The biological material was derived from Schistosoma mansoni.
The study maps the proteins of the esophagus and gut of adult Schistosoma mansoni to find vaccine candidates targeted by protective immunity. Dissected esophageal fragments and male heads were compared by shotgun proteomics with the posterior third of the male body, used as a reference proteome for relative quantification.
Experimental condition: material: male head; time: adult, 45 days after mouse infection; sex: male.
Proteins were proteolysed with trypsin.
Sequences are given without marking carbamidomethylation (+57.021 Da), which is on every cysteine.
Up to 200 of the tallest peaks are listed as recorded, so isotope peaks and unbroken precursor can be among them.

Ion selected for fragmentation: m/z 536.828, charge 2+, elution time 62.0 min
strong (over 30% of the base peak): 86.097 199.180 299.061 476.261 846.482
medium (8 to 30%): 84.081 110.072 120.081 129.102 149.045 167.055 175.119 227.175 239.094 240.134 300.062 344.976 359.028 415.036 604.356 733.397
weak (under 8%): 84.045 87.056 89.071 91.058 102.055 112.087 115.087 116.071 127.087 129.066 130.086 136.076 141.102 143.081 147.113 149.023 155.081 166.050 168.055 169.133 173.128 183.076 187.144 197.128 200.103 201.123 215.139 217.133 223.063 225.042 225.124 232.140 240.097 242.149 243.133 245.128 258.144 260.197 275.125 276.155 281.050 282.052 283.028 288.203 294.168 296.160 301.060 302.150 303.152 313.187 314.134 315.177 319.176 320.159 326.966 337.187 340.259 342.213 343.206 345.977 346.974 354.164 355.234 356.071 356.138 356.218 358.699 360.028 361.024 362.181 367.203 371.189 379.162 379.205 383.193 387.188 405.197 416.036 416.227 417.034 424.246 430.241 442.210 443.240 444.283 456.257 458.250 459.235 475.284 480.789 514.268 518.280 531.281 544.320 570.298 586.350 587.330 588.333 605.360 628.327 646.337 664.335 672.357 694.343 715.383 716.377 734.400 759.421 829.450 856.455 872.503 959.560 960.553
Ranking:
1) LIIEKPFGR - 99%
Modified residues: none | Molecular formula: C51H85N13O12 | Bond coverage: 8 of 8 | Taxon: Schistosoma mansoni | Precursor neutral mass: 1071.641 Da
Peaks accounted for: y1 (175.12), y2 (232.14), y3 (379.21), y4 (476.26), y5 (604.36), y6 (733.40), y6 2+ (367.20), y7 (846.48), y8 (959.56), b2 (227.18), b3 (340.26), y3-NH3 (362.18), y4-H2O (458.25), y4-NH3 (459.24), y5-NH3 (587.33), y5-NH3 2+ (294.17), y6-H2O (715.38), y6-NH3 (716.38), y7-NH3 (829.45), a2 (199.18), internal IE-CO (215.14), internal PF-CO (217.13), internal IE-H2O (225.12), internal EK-H2O (240.13), internal IE (243.13), internal PF (245.13), internal EK (258.14), internal PFG (302.15), internal IIE (356.22), internal KPFG (430.24), Imm-E-H2O (84.05), Imm-K-NH3 (84.08), Imm-L/I (86.10), Imm-E (102.06), Imm-R-NH3 (112.09), Imm-F (120.08), internal PFG 13C (303.15), y5-NH3 13C (588.33), y5 13C (605.36), y6 13C (734.40)